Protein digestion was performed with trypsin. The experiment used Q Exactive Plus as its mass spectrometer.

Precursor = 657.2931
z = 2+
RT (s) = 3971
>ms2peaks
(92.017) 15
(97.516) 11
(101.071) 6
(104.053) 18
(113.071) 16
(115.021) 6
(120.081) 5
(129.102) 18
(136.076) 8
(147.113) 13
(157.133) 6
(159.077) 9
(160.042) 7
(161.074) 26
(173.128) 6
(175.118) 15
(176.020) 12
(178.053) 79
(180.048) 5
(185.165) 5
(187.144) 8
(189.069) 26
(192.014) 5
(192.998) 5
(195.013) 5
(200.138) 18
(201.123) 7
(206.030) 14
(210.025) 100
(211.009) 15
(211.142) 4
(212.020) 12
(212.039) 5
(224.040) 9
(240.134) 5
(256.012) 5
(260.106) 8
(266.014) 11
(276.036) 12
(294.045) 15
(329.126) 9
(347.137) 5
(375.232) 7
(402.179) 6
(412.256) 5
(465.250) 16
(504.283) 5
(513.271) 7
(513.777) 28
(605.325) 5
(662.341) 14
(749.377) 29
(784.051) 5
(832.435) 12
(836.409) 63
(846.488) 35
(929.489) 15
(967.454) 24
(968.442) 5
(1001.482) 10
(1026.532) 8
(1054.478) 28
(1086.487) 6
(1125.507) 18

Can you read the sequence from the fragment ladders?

At charge 2+, a precursor m/z of 657.2931 gives a neutral mass of 1312.572 Da.

The y ions, taken from the C-terminus, build up from water plus a proton (19.018):
y1 175.118: +156.100 = R
y3 375.232: +200.114 = a gap that may be L/I + S, or T + V (this step gives no order)
y4 504.283: +129.051 = E
y5 605.325: +101.042 = T
y6 662.341: +57.016 = G
y7 749.377: +87.036 = S
y8 836.409: +87.032 = S
y9 967.454: +131.045 = M
y10 1054.478: +87.024 = S
y11 1125.507: +71.029 = A
From the last y ion up to MH+: 188.07 = a gap that may be G + M, or S + T (this step gives no order)

b ions in order from the N-terminus, measured from a proton (1.007):
b2 189.069: +188.062 = a gap that may be G + M, or S + T (this step gives no order)
b3 260.106: +71.037 = A
b4 347.137: +87.031 = S

The steps fix <188.062>ASMSSGTE<200.114>R, where a mass stands for residues that they leave open.

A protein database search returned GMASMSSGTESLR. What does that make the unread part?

188.062: GM, 188.062 by calculation
200.114: SL, 200.116 by calculation
The peptide's calculated mass is 1312.575 Da.

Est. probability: 99%
Interpreted peaks: 104.05 [imm M], 161.07 [a2], 175.12 [y1], 189.07 [b2], 260.11 [b3], 329.13 [b4-H2O], 347.14 [b4], 375.23 [y3], 504.28 [y4], 605.33 [y5], 662.34 [y6], 749.38 [y7], 836.41 [y8], 967.45 [y9], 1054.48 [y10], 1125.51 [y11]